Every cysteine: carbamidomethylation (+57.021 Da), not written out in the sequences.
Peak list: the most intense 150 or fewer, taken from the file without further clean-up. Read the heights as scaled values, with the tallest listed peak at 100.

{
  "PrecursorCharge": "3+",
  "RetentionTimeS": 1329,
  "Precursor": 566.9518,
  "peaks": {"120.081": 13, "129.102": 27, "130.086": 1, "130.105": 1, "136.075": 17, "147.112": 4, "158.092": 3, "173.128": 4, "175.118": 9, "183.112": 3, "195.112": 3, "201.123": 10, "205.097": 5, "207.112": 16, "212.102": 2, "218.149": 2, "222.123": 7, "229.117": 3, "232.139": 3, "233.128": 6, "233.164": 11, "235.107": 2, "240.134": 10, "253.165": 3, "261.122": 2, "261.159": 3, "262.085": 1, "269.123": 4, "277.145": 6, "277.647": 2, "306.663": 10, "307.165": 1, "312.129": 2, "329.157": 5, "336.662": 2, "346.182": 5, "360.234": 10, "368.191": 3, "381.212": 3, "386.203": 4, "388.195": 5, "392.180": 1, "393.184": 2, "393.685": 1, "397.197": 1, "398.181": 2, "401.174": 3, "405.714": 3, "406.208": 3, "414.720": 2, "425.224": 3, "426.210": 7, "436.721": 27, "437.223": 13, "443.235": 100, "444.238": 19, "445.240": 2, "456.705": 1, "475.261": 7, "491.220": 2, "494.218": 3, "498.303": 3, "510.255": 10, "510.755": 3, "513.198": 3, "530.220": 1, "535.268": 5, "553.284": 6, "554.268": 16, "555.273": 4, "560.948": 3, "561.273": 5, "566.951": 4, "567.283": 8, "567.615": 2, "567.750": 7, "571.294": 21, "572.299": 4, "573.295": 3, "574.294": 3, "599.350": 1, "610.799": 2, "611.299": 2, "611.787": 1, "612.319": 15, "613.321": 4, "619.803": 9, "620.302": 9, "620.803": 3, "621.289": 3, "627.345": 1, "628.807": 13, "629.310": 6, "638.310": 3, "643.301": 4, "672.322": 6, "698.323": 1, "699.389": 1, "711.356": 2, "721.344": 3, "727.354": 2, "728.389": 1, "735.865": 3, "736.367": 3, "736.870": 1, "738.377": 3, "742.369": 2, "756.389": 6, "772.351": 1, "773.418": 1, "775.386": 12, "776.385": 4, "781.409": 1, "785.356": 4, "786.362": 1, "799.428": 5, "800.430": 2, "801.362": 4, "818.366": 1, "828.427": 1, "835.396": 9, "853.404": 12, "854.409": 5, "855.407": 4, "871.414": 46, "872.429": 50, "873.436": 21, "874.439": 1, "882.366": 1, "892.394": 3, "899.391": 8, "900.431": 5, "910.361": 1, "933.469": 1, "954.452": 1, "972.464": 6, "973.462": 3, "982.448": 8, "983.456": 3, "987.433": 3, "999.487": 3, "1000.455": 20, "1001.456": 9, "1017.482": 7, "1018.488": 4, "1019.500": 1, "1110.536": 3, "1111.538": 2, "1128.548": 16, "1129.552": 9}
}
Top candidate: EVLREEDEKQPNGR
P(correct): 99%
Molecular formula: C69H115N23O27
Mass error: +0.2 ppm
Backbone bonds with an ion: 11 of 13
Species: Mytilus edulis
Order not fixed by the main ion series: E1-V2, L3-R4
Peak labels:
ion	m/z
y4	443.24
b7	871.41
y5	571.29
b8	1000.46
y4 iso1	444.24
b9	1128.55
y5-NH3	554.27
b10++	628.81
b7-H2O	853.40
a2	201.12
b10-H2O++	619.80
y1	175.12
b8 iso1	1001.46
b10-H2O++ iso1	620.30
b9 iso1	1129.55
b8-H2O	982.45
prec+++ iso1	567.28
y4-NH3	426.21
y4++	222.12
b10++ iso1	629.31
b6	756.39
a8	972.46
b7-H2O iso1	854.41
y3	346.18
y3-NH3	329.16
prec-NH3+++	561.27
y5-NH3 iso1	555.27
y5 iso1	572.30
b7-H2O iso2	855.41
internal-PNG	269.12
prec+++	566.95
internal-EKQ	386.20
prec-H2O+++	560.95
b2	229.12
y1-NH3	158.09
b9-H2O	1110.54
y7-NH3++	406.21
y12++ iso1	736.37
a8 iso1	973.46
y12++	735.87
b10-H2O++ iso2	620.80
b8-H2O iso1	983.46
internal-EKQ-H2O	368.19
y7-H2O++	405.71
b4	498.30
y4-H2O	425.22
y2	232.14
b6-H2O	738.38
internal-PN	212.10
y12-NH3++	727.35
y4 iso2	445.24
b9-H2O iso1	1111.54
prec+++ iso2	567.62
y7++	414.72
a5	599.35
y7	828.43
internal-REED	530.22
a6	728.39
y6	699.39
y12++ iso2	736.87
b5	627.35
Looks chimeric with: AYNM(+15.99)QEYAK, 2+, precursor 567.25. Ions: y1 147.11, y2 218.15, b2 235.11, y3 381.21, y4 510.26, y5 638.31, y7 899.39

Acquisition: Sample origin: Mytilus edulis. Sample details: material: digestive gland mitochondria; extract: phosphoprotein enrichment; treatment: normoxic control. Proteolysis was carried out with trypsin. The measurements were made on Q Exactive.